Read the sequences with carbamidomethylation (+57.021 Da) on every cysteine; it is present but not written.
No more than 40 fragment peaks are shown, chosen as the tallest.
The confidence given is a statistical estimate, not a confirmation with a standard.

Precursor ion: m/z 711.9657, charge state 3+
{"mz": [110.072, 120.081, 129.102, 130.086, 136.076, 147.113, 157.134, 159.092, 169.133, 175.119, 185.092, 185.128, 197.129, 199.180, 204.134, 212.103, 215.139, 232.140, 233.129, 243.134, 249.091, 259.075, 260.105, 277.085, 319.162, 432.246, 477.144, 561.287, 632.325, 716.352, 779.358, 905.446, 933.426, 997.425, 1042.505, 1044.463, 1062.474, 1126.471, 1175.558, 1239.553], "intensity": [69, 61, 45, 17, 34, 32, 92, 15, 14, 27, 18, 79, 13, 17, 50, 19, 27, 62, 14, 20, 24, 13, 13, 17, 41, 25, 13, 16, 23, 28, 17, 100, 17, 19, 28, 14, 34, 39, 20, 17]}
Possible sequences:
* M(+15.99)EFTCEMFHPNIYADGR | fairly high, 85%
* something unlisted | very low, 15%
Monoisotopic mass: 2132.8754 Da | Precursor error: -0.1 ppm | Explained intensity: 35% | Cleavages seen: 5 of 16 | Protein: Ubiquitin-conjugating enzyme E2 G2 (LOC118263567, A0A2H1W123) | Position in protein: 71-87 | Taxon: Spodoptera frugiperda | Measured neutral mass: 2132.875 Da | Order not fixed by the main ion series: M1-E2, F3-F8, P10-D15
What each peak is: {"y1": 175.119, "y2": 232.140, "y8": 905.446, "y9": 1042.505, "b2": 277.085, "b2-H2O": 259.075, "a2": 249.091, "imm. H": 110.072, "imm. F": 120.081, "imm. Y": 136.076}

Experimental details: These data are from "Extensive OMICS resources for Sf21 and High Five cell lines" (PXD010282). The study covers Spodoptera frugiperda and Trichoplusia ni. Sample details: strain: Sf21; material: cells; extract: tryptic peptides, high pH reversed-phase prefractionated; method: MaxQuant Andromeda peak list, HCD FTMS. Proteolytic enzyme: trypsin. Processing: isotope clusters collapsed and converted to charge 1; other peaks left as measured.